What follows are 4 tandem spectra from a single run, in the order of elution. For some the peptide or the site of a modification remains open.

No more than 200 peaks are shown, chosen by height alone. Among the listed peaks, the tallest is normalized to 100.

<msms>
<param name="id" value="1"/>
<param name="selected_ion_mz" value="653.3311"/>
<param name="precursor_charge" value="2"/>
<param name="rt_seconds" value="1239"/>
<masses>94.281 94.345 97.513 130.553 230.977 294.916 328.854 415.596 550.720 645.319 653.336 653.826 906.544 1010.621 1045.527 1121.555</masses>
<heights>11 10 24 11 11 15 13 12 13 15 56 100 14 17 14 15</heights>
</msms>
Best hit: ALC[Carbamidomethyl]YIHRMNK
Chance of being right: 0.60
Labelled peaks:
mz,ion
653.34,precursor(2+)
1045.53,b8
1121.56,y8

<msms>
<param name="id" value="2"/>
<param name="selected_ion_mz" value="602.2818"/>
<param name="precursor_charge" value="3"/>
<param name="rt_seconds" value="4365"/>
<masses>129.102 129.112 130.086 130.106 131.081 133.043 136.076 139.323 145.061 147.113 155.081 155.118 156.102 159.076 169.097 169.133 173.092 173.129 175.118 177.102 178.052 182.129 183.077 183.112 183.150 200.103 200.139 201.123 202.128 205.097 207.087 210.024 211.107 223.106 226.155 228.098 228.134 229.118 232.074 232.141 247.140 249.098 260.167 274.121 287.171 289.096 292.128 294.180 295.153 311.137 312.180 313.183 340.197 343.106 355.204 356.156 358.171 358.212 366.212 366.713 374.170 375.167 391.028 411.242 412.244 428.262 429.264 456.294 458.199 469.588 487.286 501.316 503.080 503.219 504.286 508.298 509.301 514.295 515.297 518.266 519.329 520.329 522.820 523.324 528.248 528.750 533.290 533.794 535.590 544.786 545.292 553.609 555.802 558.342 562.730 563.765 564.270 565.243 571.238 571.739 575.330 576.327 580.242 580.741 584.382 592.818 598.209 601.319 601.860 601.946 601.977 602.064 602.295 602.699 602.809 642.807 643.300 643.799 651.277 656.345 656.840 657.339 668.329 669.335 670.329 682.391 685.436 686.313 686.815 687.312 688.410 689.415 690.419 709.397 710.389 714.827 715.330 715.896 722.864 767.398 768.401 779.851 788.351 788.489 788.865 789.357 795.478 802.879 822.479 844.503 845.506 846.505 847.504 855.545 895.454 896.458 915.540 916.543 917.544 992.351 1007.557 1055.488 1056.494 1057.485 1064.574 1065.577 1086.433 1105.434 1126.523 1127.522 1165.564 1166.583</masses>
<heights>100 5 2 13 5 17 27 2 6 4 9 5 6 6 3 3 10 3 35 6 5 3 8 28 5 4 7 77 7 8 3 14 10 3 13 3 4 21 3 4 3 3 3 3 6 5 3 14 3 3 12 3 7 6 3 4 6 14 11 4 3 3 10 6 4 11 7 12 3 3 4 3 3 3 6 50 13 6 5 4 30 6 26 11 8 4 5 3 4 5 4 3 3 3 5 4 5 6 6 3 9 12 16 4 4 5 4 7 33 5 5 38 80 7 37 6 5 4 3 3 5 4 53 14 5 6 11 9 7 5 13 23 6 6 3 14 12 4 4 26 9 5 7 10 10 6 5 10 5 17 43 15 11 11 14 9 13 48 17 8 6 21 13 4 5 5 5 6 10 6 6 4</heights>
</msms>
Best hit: EAC[Carbamidomethyl]DQHGPDLYPKFK
Chance of being right: 0.45
Runners-up: EAC[Carbamidomethyl]DQHGPDIYPKFK (confidence 0.45)
The sequence fits with Ile and with Leu.
Labelled peaks (best match):
mz,ion
129.10,y1-H2O
130.09,y1-NH3
130.11,y1-H2O M+1
133.04,Imm-C(cam)
136.08,Imm-Y
147.11,y1
173.09,a2
183.08,b2-H2O
260.17,y4(2+)
294.18,y2
343.11,b3-H2O
501.32,y4-H2O
504.29,y8(2+)
519.33,y4
520.33,y4 M+1
535.59,y13(3+)
656.35,y11-H2O(2+)
656.84,y11-NH3(2+)
657.34,y11-NH3(2+) M+1
682.39,y5
722.86,y12(2+)
795.48,y6
802.88,y13(2+)
992.35,b9-H2O
1007.56,y8
1064.57,y9
1065.58,y9 M+1
1105.43,b10-H2O
Likely also present: EVFGSGTAC[Carbamidomethyl]QVC[Carbamidomethyl]PVHR/3 at m/z 601.95, with y1 175.12, b2 229.12, y2 312.18, y4 508.30, y5 668.33, y6 767.40, y7 895.45, y8 1055.49, y9 1126.52

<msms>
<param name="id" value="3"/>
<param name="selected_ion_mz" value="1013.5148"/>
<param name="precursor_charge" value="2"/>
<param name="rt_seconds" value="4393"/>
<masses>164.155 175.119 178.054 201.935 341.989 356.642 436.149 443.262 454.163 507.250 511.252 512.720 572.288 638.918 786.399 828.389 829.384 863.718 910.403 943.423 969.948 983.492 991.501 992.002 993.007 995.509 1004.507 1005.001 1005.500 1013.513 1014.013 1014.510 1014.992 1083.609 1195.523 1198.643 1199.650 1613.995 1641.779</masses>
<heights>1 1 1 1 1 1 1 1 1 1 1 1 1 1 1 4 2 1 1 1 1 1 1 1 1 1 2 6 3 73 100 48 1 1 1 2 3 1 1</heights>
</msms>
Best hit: GLKTALVERDDFSSGTSSR
Chance of being right: 0.60
Labelled peaks:
mz,ion
175.12,y1
507.25,y5
828.39,y8
943.42,y9
1004.51,precursor-H2O(2+)
1005.00,precursor-NH3(2+)
1005.50,precursor-NH3(2+) M+1
1013.51,precursor(2+)
1014.01,precursor(2+) M+1
1014.51,precursor(2+) M+2
1083.61,b10
1198.64,b11
1199.65,b11 M+1

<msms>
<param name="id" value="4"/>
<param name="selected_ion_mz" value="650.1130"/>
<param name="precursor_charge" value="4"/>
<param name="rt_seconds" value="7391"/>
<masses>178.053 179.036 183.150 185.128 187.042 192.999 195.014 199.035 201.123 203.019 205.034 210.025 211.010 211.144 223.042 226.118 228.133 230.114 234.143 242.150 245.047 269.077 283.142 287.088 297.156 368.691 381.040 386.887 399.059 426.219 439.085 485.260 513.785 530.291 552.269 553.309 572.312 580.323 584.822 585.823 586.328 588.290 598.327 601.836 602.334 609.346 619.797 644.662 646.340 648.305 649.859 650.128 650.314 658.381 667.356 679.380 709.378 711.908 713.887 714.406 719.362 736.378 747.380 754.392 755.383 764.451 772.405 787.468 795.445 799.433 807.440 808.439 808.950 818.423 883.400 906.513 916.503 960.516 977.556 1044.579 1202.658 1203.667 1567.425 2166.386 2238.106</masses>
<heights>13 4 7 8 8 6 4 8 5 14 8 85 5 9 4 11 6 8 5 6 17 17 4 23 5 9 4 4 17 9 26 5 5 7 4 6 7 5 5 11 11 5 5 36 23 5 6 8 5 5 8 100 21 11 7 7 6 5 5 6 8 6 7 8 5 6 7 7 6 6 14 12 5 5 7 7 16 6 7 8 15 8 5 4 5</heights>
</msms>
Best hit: HFVTISSPLATQIPQAVGAAYAAKR
Chance of being right: 0.90
Precursor mass error: +4.0 ppm
Intensity explained: 25%
Residues whose order the peaks leave open: H1-T4, P8-Q12, G18-A19, A20-R25
Labelled peaks:
mz,ion
228.13,internal-AVG
297.16,internal-PQA
426.22,b8-H2O(2+)
485.26,b4
553.31,y11(2+)
580.32,b5-H2O
598.33,b5
601.84,y12(2+)
602.33,y12(2+) M+1
609.35,y18(3+)
658.38,y13(2+)
667.36,y20(3+)
679.38,y6
713.89,y14-NH3(2+)
754.39,b7-H2O
772.41,b7
799.43,y16-H2O(2+)
807.44,y8
808.44,y8 M+1
906.51,y9
960.52,y10-NH3
977.56,y10
1202.66,y12
1203.67,y12 M+1

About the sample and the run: Species in the dataset: Homo sapiens and Mus musculus. Digested with trypsin. Spectrometer: Q Exactive.